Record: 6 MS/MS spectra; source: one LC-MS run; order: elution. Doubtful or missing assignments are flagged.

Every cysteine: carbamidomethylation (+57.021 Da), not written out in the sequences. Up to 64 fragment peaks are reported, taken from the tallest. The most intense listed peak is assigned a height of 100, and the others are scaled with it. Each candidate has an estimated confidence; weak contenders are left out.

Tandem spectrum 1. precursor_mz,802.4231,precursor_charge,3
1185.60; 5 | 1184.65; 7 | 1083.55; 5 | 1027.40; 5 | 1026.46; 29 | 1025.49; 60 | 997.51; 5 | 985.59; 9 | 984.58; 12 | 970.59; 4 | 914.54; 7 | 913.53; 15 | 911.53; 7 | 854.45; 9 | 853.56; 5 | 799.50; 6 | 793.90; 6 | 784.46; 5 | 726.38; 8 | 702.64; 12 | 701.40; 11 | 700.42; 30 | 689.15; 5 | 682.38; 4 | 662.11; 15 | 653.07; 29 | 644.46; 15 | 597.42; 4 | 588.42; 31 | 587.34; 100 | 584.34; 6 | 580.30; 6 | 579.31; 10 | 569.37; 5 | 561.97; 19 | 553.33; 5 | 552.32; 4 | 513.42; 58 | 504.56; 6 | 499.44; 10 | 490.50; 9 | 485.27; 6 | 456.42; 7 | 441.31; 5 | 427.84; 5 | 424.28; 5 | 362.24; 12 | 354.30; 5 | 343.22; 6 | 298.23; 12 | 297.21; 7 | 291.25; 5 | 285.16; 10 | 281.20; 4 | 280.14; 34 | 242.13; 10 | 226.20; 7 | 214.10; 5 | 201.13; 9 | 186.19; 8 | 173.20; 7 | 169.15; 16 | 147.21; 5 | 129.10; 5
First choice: [Delta:H(2)C(2)]-SQTVHFQGNPVTVANVIPQAGSK
Assignment confidence: 0.80
Also possible: another sequence or form 0.20
Assigned peaks: 147.21 (y1) | 291.25 (y3) | 362.24 (y4) | 587.34 (y6) | 700.42 (y7) | 799.50 (y8) | 913.53 (y9) | 984.58 (y10) | 1083.55 (y11) | 1184.65 (y12) | 242.13 (b2) | 343.22 (b3) | 579.31 (b5) | 726.38 (b6) | 854.45 (b7) | 427.84 (b7^2) | 911.53 (b8) | 456.42 (b8^2) | 1025.49 (b9) | 513.42 (b9^2) | 561.97 (b10^2) | 662.11 (b12^2) | 853.56 (b16^2) | 129.10 (y1-18) | 569.37 (y6-18) | 424.28 (b4-18) | 653.07 (b12-18^2) | 702.64 (b13-18^2) | 214.10 (a2) | 997.51 (a9) | 588.42 (y6 M+1) | 701.40 (y7 M+1) | 914.54 (y9 M+1) | 985.59 (y10 M+1) | 1026.46 (b9 M+1) | 1185.60 (y12 M+1)

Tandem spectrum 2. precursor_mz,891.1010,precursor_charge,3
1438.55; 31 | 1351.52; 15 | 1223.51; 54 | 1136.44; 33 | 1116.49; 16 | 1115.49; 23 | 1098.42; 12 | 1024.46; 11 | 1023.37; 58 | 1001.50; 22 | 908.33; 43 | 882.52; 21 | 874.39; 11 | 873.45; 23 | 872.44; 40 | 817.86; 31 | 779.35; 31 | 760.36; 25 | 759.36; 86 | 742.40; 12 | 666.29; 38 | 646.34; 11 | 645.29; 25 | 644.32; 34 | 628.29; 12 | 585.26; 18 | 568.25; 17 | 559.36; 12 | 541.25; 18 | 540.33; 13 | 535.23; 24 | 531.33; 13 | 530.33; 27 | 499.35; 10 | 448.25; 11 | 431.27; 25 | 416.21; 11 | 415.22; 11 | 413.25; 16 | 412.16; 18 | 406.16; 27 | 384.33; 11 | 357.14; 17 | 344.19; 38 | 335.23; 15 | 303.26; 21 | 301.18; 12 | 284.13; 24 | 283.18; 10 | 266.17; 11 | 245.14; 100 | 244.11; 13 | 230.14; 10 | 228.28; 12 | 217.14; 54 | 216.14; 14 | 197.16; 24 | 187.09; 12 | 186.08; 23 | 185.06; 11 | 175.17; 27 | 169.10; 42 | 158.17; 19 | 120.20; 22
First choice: NANDGISIAQTTEGALNEINNN[Deamidated]LQR
Assignment confidence: 0.45
Also possible: NANDGISIAQTTEGALNEINN[Deamidated]NLQR 0.40; NANDGISIAQTTEGALNEIN[Deamidated]NNLQR 0.10
Positional isomers that this scan does not fully resolve.
Assigned peaks for the leading candidate: 175.17 (y1) | 303.26 (y2) | 416.21 (y3) | 266.17 (y4^2) | 645.29 (y5) | 759.36 (y6) | 872.44 (y7) | 1001.50 (y8) | 1115.49 (y9) | 908.33 (y16^2) | 186.08 (b2) | 415.22 (b4) | 585.26 (b6) | 779.35 (b16^2) | 628.29 (y5-17) | 742.40 (y6-17) | 283.18 (b3-17) | 568.25 (b6-17) | 644.32 (a7) | 158.17 (a2 or y1-17) | 646.34 (y5 M+1) | 760.36 (y6 M+1) | 873.45 (y7 M+1) | 1116.49 (y9 M+1)

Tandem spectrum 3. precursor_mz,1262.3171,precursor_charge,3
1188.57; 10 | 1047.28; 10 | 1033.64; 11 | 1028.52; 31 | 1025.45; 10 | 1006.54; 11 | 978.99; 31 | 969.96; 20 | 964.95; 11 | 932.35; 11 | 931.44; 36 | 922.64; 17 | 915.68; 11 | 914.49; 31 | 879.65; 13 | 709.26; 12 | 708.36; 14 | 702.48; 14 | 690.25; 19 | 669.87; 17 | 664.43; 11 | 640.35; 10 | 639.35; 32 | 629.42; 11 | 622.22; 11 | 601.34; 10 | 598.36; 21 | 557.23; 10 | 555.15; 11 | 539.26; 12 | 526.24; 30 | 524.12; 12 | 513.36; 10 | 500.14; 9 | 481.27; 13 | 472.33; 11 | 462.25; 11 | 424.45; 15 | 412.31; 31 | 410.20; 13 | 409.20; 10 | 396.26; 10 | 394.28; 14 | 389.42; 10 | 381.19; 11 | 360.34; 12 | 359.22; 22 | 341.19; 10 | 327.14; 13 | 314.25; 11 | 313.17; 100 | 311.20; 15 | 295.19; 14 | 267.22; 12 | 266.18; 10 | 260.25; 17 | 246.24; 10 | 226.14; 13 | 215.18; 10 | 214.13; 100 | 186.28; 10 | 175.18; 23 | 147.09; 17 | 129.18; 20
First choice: [Carbamyl]-GNVVNLSLGFSHPVDHQLPAGITAECPTQTEIVLK
Assignment confidence: 0.35
Also possible: another sequence or form 0.65
Assigned peaks: 147.09 (y1) | 260.25 (y2) | 359.22 (y3) | 472.33 (y4) | 601.34 (y5) | 702.48 (y6) | 931.44 (y8) | 1028.52 (y9) | 1188.57 (y10) | 341.19 (y3-18) | 622.22 (b6-18) | 932.35 (y8 M+1)

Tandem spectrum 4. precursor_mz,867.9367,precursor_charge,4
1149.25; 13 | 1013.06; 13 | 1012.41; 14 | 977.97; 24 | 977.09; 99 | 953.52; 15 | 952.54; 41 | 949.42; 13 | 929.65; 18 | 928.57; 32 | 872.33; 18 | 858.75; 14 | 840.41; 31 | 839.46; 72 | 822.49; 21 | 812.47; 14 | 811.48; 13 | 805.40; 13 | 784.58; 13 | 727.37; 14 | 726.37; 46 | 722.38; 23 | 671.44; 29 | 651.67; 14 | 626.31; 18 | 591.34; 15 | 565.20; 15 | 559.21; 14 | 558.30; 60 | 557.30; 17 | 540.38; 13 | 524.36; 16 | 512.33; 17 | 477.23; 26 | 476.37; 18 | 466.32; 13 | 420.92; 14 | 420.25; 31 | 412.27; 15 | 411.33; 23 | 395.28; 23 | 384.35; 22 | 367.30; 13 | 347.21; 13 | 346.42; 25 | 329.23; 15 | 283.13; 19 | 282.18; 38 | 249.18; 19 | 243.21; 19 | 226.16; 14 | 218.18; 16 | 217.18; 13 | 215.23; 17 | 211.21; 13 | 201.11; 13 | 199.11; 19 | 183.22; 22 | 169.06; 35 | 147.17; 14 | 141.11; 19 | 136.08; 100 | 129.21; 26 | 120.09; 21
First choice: [Delta:H(2)C(2)]-AANKFPAIIYGGSEAPIAIELDHDQVMNMQAK
Assignment confidence: 0.90
Also possible: nothing close
Assigned peaks: 147.17 (y1) | 218.18 (y2) | 477.23 (y4) | 591.34 (y5) | 722.38 (y6) | 949.42 (y8) | 928.57 (y16^2) | 977.09 (y17^2) | 1012.41 (y18^2) | 1149.25 (y21^2) | 169.06 (b2) | 558.30 (b5) | 726.37 (b7) | 839.46 (b8) | 420.25 (b8^2) | 952.54 (b9) | 201.11 (y2-17) | 141.11 (a2) | 811.48 (a8) | 120.09 (immonium F) | 136.08 (immonium Y) | 559.21 (b5 M+1) | 727.37 (b7 M+1) | 840.41 (b8 M+1) | 953.52 (b9 M+1)

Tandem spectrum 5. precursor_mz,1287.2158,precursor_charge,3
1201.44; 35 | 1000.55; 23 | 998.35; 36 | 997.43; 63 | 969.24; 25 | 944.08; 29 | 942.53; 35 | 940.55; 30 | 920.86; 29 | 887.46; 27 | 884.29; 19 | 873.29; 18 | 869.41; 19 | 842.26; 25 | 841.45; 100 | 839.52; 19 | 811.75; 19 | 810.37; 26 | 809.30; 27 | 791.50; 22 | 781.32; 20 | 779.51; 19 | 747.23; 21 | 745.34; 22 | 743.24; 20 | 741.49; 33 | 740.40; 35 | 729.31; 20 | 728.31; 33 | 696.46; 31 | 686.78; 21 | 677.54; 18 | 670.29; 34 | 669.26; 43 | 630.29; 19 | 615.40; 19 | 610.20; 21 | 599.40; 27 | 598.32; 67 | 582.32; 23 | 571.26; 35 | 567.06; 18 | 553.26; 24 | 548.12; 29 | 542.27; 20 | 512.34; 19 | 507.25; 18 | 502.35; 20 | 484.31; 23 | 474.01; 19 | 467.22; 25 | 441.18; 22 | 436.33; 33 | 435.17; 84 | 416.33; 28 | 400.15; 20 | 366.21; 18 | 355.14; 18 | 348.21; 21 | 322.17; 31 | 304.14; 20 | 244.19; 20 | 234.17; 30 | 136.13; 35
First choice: N[Deamidated]QDNHSINSQNGDGVGYTMAYEFDGFGVTAAYSNSK
Assignment confidence: 0.55
Also possible: NQ[Deamidated]DNHSINSQNGDGVGYTMAYEFDGFGVTAAYSNSK 0.15; NQDNHSINSQN[Deamidated]GDGVGYTMAYEFDGFGVTAAYSNSK 0.10; another sequence or form 0.20
Positional isomers that this scan does not fully resolve.
Assigned peaks for the leading candidate: 234.17 (y2) | 348.21 (y3) | 435.17 (y4) | 598.32 (y5) | 669.26 (y6) | 740.40 (y7) | 841.45 (y8) | 940.55 (y9) | 997.43 (y10) | 1201.44 (y12) | 244.19 (b2) | 610.20 (b5) | 791.50 (b15^2) | 136.13 (immonium Y) | 436.33 (y4 M+1) | 599.40 (y5 M+1) | 842.26 (y8 M+1) | 998.35 (y10 M+1)

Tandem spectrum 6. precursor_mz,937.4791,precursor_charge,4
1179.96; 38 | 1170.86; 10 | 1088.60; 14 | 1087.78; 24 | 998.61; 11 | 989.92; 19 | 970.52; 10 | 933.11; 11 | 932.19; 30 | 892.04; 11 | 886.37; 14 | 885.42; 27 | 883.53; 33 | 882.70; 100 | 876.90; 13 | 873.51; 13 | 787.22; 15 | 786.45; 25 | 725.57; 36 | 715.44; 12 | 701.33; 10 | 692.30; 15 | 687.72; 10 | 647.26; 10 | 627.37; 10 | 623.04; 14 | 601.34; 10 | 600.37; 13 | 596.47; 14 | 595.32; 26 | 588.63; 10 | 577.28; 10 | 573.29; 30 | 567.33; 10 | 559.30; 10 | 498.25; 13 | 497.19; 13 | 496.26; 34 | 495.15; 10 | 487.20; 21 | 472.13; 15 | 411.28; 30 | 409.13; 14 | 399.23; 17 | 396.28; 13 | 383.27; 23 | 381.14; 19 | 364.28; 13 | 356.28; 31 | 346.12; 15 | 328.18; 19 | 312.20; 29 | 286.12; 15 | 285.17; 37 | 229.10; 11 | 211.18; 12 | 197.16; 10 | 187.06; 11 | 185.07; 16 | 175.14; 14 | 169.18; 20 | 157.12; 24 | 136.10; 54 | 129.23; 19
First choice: GVQAMLDAVIDYLPSPVDVPAINGILDD[Dehydrated]GKDTPAER
Assignment confidence: 0.55
Also possible: GVQAMLDAVIDYLPSPVDVPAINGILD[Dehydrated]DGKDTPAER 0.20; GVQAMLDAVIDYLPSPVDVPAINGILDDGKD[Dehydrated]TPAER 0.05; another sequence or form 0.20
Positional isomers that this scan does not fully resolve.
Assigned peaks for the leading candidate: 175.14 (y1) | 472.13 (y4) | 573.29 (y5) | 873.51 (y8) | 970.52 (y9) | 882.70 (y17^2) | 932.19 (y18^2) | 725.57 (y21^3) | 1179.96 (y23^2) | 157.12 (b2) | 285.17 (b3) | 356.28 (b4) | 487.20 (b5) | 600.37 (b6) | 715.44 (b7) | 786.45 (b8) | 885.42 (b9) | 998.61 (b10) | 328.18 (a4) | 1087.78 (y21^2 or y31^3) | 136.10 (immonium Y) | 886.37 (b9 M+1)

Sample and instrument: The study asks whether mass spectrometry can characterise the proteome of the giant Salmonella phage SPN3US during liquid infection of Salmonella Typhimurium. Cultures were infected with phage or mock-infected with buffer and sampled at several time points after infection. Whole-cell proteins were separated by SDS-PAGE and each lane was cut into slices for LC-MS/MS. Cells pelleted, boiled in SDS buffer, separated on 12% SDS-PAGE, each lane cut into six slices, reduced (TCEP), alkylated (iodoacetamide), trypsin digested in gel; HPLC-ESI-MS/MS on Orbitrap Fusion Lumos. Experimental condition: organism: Salmonella enterica serovar Typhimurium; material: cells; medium: M9CA medium with glucose. Proteolysis was carried out with trypsin. Which instrument? Orbitrap Fusion Lumos. Fragment tolerance: 0.5 m/z.